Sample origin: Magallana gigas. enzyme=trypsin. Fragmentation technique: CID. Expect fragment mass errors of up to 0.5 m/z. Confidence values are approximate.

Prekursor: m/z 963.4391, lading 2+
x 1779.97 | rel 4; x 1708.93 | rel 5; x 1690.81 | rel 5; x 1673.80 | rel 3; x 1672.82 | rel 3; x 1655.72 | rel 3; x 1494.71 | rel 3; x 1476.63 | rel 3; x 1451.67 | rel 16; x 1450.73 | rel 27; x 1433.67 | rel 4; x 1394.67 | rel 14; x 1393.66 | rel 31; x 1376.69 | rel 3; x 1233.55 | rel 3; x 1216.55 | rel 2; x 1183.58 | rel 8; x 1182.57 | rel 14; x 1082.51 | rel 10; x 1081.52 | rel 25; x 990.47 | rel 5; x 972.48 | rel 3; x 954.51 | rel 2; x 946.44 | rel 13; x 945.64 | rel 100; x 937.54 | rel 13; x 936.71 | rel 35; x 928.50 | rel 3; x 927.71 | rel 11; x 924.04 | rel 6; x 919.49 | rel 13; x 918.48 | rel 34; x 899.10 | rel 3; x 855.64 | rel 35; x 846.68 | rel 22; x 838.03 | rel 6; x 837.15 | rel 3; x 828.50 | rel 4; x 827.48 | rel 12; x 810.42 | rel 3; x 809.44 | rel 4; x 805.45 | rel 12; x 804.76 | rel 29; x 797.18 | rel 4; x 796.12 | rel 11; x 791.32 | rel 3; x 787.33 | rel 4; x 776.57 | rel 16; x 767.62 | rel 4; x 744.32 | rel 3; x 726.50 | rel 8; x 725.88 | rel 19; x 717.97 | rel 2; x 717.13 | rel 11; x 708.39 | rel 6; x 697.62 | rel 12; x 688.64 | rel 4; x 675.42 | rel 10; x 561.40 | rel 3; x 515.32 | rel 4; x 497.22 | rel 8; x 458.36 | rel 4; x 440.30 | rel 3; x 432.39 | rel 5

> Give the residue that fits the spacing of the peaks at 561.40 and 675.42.
Subtraction gives 114.02, which matches the residue mass of asparagine (N) (114.04).

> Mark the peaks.
y4	432.39
y5 +E	561.40
y6 +N	675.42
y8 +NE	918.48
y9 +Y	1081.52
y10 +T	1182.57
y12 +PN	1393.66
y12^2	697.62
y13 +G	1450.73
y13^2	725.88
y14^2 +T	776.57
y15^2 +G	804.76
y16^2 +T	855.64
y17^2 +S	899.10
b8	744.32
b14	1494.71
y7-NH3	787.33
y12-NH3	1376.69
y13-NH3	1433.67
y13-H2O^2	717.13
y15-H2O^2	796.12
y16-H2O^2	846.68
b5-H2O	458.36
b6-H2O	515.32
b9-H2O	827.48
b10-H2O	990.47
b12-H2O	1233.55
b14-H2O	1476.63
b16-H2O	1690.81
parent-H2O^2	954.51
y8 isotope	919.49
y9 isotope	1082.51
y10 isotope	1183.58
y12 isotope	1394.67
y13 isotope	1451.67

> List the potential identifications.
ESTGTGPNTYNENETIAK, probability 99%